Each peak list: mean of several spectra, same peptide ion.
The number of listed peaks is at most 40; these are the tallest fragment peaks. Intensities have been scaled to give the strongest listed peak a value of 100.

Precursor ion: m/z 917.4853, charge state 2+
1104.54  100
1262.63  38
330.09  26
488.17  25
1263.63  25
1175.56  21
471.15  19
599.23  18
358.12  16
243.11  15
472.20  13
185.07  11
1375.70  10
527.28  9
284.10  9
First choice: SLEELSAPEFNPIFLK
Probability: 0.90
Explained intensity: 71%
Bonds covered: 5 of 15
Peak assignments:
y2-NH3 243.11
b3 330.09
y5-H2O 599.23
y9 1104.54
y10 1175.56
y11 1262.63
y11 iso1 1263.63
y12 1375.70

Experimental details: Derived from Zea mays. Ions fragmented via HCD. Fragments were measured at unit resolution, so match them within 0.5 m/z.